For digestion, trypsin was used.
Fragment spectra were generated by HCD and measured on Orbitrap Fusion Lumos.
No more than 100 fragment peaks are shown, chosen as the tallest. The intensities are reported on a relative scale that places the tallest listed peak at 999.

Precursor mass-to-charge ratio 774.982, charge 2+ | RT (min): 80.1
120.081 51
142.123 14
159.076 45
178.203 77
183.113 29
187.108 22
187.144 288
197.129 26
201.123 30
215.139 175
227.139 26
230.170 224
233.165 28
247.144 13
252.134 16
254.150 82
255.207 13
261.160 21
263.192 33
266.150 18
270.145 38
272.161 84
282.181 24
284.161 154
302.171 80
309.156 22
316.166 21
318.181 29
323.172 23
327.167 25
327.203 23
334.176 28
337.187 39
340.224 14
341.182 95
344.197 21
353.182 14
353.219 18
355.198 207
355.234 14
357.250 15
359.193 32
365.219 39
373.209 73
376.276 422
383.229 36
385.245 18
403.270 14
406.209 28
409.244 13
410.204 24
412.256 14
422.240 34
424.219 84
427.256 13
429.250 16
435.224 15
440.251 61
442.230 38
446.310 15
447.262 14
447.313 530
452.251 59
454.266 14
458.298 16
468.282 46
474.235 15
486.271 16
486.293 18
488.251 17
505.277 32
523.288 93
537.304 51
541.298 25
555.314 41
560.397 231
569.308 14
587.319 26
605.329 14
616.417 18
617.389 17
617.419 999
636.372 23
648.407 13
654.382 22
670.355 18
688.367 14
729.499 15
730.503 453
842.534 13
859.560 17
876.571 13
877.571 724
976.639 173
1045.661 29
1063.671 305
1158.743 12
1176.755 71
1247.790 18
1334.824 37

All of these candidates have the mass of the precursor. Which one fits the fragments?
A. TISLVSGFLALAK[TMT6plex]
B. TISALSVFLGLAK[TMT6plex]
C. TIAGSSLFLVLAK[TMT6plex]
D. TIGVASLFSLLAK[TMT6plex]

Option B: TISALSVFLGLAK[TMT6plex]. Match counts for b and y ions: 7 for A, 15 for B, 5 for C and 6 for D.

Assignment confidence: very high, 99%
Marked peaks: 617.419 [y4]; 877.571 [y6]; 447.313 [y2]; 730.503 [y5]; 376.276 [y1]; 1063.671 [y8]; 187.144 [a2]; 560.397 [y3]; 230.170 [cleaved tag]; 355.198 [b4-H2O]; 215.139 [b2]; 976.639 [y7]; 284.161 [b3-H2O]; 272.161 [ISA internal]; 254.150 [ISA-H2O internal]; 302.171 [b3]; 373.209 [b4]; 1176.755 [y9]; 120.081 [F immonium]; 468.282 [b5-H2O]; 159.076 [SA internal]; 555.314 [b6-H2O]; 1334.824 [y11]; 359.193 [SALS internal]; 201.123 [IS internal]; 1045.661 [y8-H2O]; 183.113 [IS-H2O internal]; 318.181 [FLG internal]; 334.176 [SVF internal]; 233.165 [FL-CO internal]; 197.129 [b2-H2O]; 654.382 [b7-H2O]; 187.108 [SV internal]; 261.160 [FL internal]; 316.166 [SVF-H2O internal]; 486.293 [b5]; 385.245 [ISAL internal]; 1247.790 [y10]; 458.298 [a5]; 355.234 [LGLA internal]; 447.262 [LSVF internal]; 247.144 [VF internal]; 1158.743 [y9-H2O]